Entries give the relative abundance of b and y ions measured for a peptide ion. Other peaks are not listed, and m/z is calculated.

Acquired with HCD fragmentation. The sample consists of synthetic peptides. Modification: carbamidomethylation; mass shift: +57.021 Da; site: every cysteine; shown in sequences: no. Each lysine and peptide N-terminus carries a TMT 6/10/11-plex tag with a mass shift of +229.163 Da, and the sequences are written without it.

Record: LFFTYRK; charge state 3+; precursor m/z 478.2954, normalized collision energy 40
266.692 30 y2^2
343.254 769 b1
348.224 60 y3^2
376.276 709 y1
398.748 30 y4^2
472.282 60 y5^2
490.323 999 b2
529.305 60 b6^2
532.377 10 y2
545.816 210 y6^2
637.391 470 b3
695.440 50 y3
738.439 240 b4
796.488 30 y4
901.502 70 b5
943.556 40 y5
1057.603 10 b6
1090.625 50 y6

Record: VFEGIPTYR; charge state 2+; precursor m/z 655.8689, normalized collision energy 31
175.119 360 y1
329.239 400 b1
338.182 50 y2
439.230 50 y3
476.307 150 b2
536.283 260 y4
605.350 300 b3
649.367 50 y5
662.371 569 b4
706.388 539 y6
775.455 999 b5
835.431 200 y7
973.556 210 b7
982.499 959 y8

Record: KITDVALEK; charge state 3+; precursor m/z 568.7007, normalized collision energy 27
350.760 67 b2^2
376.276 133 y1
401.284 67 b3^2
458.797 999 b4^2
505.318 200 y2
508.331 266 b5^2
543.850 466 b6^2
600.392 266 b7^2
618.402 200 y3
664.913 133 b8^2
689.440 133 y4
788.508 266 y5

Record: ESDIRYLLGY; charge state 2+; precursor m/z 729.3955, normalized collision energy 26
182.081 20 y1
239.103 30 y2
352.187 20 y3
359.213 50 b1
415.732 50 b5^2
497.264 20 b6^2
553.806 50 b7^2
561.272 999 b3
610.348 140 b8^2
638.859 100 b9^2
674.356 20 b4
830.457 20 b5
897.519 909 y7
1099.578 40 y9
1106.604 20 b7

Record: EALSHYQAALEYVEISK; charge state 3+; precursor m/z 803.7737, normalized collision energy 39
359.213 60 b1
376.276 280 y1
384.216 579 b5^2
430.250 70 b2
463.308 519 y2
465.748 340 b6^2
529.777 999 b7^2
543.334 190 b3
565.296 909 b8^2
576.392 300 y3
600.814 629 b9^2
630.366 450 b4
657.356 120 b10^2
705.434 440 y4
721.878 200 b11^2
767.425 290 b5
804.503 410 y5
930.488 110 b6
967.566 220 y6
1096.609 110 y7
1209.693 90 y8
1280.730 30 y9
1351.767 30 y10

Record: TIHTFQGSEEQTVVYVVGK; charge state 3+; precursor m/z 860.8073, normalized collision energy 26
376.276 200 y1
433.297 859 y2
532.366 889 y3
581.361 70 b3
615.819 110 b9^2
631.434 529 y4
680.341 270 b10^2
744.370 539 b11^2
794.497 859 y5
794.894 549 b12^2
829.477 190 b5
844.428 589 b13^2
893.566 599 y6
893.962 999 b14^2
975.494 440 b15^2
992.634 190 y7
1025.028 150 b16^2
1093.682 80 y8